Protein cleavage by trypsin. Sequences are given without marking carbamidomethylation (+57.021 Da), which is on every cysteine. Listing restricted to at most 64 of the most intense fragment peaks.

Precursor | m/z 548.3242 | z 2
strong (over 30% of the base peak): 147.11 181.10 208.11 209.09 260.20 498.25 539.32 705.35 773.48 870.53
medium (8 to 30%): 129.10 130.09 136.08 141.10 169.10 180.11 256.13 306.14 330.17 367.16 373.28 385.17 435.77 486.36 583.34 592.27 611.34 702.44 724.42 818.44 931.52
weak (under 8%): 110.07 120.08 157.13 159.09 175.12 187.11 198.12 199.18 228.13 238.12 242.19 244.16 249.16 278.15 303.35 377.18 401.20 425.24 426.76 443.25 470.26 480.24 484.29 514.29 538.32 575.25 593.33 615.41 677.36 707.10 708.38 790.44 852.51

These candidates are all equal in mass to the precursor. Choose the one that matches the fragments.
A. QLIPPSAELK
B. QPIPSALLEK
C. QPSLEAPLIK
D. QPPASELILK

Best fit: D

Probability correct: 0.99
Peak assignments: 129.10: y1-H2O, 130.09: y1-NH3, 141.10: int PA-CO, 147.11: y1, 169.10: int PA, 198.12: a2, 208.11: b2-H2O, 209.09: b2-NH3, 238.12: int PAS-H2O, 242.19: y2-H2O, 256.13: int PAS, 260.20: y2, 306.14: b3-NH3, 330.17: int SEL, 373.28: y3, 377.18: b4-NH3, 385.17: int PASE, 401.20: int ASEL, 426.76: y8-H2O 2+, 435.77: y8 2+, 443.25: int SELI, 484.29: y9 2+, 486.36: y4, 498.25: int PASEL, 539.32: precursor-H2O 2+, 592.27: b6-H2O, 611.34: int PASELI, 615.41: y5, 702.44: y6, 705.35: b7-H2O, 773.48: y7, 818.44: b8-H2O, 852.51: y8-H2O, 870.53: y8, 931.52: b9-H2O